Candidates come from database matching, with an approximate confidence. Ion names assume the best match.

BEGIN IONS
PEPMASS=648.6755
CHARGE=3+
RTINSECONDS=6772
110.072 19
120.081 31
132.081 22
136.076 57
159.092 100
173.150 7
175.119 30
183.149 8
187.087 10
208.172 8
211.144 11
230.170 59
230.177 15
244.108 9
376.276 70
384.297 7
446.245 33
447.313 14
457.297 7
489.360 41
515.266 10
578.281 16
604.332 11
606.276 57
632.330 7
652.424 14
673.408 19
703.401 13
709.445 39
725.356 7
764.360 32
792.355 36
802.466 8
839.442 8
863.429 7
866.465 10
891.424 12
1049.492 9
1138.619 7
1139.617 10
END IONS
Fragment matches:
ion	m/z
immonium W	159.09
y1	376.28
tag ion	230.17
immonium Y	136.08
b3	606.28
y2	489.36
y4	709.45
b4	792.36
b2	446.25
a4	764.36
a3	578.28
y3	652.42
b5	891.42
int. GW	244.11
b7	1049.49
a5	863.43
Assignment: [+229.1629]-TDC[+57.0215]WVTGWGYIK[+229.1629]
Confidence in the match: 0.99
Modifications: a TMT 6/10/11-plex tag on the N-terminus, carbamidomethylation on C3 and a TMT 6/10/11-plex tag on K12
Theoretical neutral mass: 1943.0017 Da
Explained intensity: 66%
Cleavages seen: 9 of 11
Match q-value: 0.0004
Observed mass: 1943.005 Da
Order not shown by the fragments: T1-D2, T6-G7

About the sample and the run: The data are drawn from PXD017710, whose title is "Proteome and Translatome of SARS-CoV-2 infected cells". Species: Homo sapiens. The proteins had been digested by trypsin. Which instrument and fragmentation? Q Exactive HF and HCD.